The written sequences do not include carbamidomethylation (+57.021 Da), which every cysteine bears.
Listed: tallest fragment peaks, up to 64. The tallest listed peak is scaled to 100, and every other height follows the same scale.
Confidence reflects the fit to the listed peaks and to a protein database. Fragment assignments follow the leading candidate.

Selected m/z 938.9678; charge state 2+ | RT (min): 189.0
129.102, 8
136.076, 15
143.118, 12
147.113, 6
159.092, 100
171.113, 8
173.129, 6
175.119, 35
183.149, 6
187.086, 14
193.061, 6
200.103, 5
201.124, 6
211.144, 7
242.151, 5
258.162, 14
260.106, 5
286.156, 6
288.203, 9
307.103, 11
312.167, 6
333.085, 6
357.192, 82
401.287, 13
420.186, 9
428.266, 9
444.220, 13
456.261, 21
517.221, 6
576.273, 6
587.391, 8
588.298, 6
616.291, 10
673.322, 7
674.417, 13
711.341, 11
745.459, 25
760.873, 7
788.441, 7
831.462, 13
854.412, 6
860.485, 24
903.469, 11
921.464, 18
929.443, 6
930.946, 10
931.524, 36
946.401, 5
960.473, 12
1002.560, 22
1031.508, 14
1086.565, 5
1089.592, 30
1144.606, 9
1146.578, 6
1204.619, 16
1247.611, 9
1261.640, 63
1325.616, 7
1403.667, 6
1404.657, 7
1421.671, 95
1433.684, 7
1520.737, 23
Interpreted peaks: 175.12: y1+, 288.20: y2+, 401.29: y3+, 587.39: y5+, 674.42: y6+, 745.46: y7+, 860.49: y8+, 931.52: y9+, 1002.56: y10+, 1089.59: y11+, 1204.62: y12+, 1261.64: y13+, 1421.67: y14+, 711.34: y14++, 1520.74: y15+, 760.87: y15++, 171.11: b2+, 357.19: b3+, 456.26: b4+, 616.29: b5+, 946.40: b9+, 1403.67: y14-H2O+, 143.12: a2+, 428.27: a4+, 588.30: a5+, 258.16: internal WV-CO, 260.11: internal VC, 286.16: internal WV, 333.09: internal CGD, 159.09: immonium W
ID: GLWVCGDSAADASSVLLR, confident, 99%
Calculated mass: 1875.9149 Da
Precursor error: +3.3 ppm
Matched intensity: 71%
Bonds covered: 15 of 17
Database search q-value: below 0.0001
Observed mass: 1875.921 Da

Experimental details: Recorded for this sample: organism: Synechococcus; treatment: cyanophage infection. Enzyme used for proteolysis: trypsin. The instrument in this experiment was Q Exactive; ions were fragmented by HCD.